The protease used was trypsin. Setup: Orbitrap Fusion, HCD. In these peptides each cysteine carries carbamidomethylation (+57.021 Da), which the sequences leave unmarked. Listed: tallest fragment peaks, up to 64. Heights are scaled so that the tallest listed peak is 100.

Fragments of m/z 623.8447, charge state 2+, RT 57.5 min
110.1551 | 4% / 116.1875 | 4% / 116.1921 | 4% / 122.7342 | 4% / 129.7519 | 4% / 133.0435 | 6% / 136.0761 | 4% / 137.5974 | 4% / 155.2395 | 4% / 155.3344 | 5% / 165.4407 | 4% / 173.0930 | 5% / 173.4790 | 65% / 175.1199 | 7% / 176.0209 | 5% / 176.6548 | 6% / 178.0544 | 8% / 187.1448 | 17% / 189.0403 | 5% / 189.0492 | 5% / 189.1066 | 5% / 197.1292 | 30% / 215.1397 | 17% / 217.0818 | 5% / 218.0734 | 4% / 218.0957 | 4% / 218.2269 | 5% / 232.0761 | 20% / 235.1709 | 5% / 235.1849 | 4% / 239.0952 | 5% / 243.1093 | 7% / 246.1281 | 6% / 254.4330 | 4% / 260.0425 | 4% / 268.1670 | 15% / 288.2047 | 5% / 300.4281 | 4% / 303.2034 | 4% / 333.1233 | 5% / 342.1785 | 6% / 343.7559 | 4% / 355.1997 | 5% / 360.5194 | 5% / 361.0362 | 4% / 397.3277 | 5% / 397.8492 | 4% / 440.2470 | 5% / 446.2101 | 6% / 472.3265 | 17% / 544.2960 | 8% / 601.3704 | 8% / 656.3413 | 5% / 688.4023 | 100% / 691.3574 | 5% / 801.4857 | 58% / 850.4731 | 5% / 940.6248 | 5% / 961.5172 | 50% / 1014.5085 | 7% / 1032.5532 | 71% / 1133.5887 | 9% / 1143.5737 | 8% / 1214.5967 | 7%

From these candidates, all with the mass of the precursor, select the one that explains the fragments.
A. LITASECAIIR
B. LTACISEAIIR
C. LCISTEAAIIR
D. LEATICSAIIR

Chosen: B (LTACISEAIIR).

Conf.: 0.99
Labelled peaks: {"y1+ +R": 175.1199, "y2+ +I": 288.2047, "y4+ +AI": 472.3265, "y5+ +E": 601.3704, "y6+ +S": 688.4023, "y7+ +I": 801.4857, "y8+ +C": 961.5172, "y9+ +A": 1032.5532, "b2+ +LT": 215.1397, "b4+ +AC": 446.2101, "b2-H2O+": 197.1292, "b3-H2O+": 268.1670, "a2+": 187.1448, "internal TA": 173.0930, "internal SE": 217.0818, "internal AC": 232.0761, "internal TAC": 333.1233, "immonium C(cam)": 133.0435}